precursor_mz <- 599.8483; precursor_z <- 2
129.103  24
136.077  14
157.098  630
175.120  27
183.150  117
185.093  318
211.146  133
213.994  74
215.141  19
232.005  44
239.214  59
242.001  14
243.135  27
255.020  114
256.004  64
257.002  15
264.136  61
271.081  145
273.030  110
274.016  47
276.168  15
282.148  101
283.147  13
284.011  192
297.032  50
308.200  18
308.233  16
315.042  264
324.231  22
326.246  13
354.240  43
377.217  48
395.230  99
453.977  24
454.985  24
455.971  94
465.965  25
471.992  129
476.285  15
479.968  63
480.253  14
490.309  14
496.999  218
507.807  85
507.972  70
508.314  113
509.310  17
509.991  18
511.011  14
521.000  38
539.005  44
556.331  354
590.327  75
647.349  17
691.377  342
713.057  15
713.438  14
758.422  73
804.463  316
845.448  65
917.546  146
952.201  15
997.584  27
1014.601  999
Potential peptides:
#1 SPPLITNVTTR	0.99
Chemical formula: C52H91N15O17
Precursor error: +8.6 ppm
Matched intensity: 63%
Backbone bonds with an ion: 10 of 10
Source protein: POU domain class 2-associating factor 1 (POU2AF1, Q16633)
Location: 144-154
Species: Homo sapiens
Neutral mass: 1197.682 Da
Fragment ions:
157.098  a2+
175.120  y1+
183.150  int(PL-CO)
185.093  b2+
211.146  int(PL)
215.141  int(IT)
264.136  b3-H2O+
276.168  y2+
282.148  b3+
308.200  int(PPL)
324.231  int(PLI)
377.217  y3+
395.230  b4+
476.285  y4+
490.309  b5-H2O+
507.807  y9++
508.314  b5+
556.331  y10++
590.327  y5+
691.377  y6+
804.463  y7+
917.546  y8+
1014.601  y9+

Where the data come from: The sample derives from Homo sapiens. MS2 fragmentation method: HCD.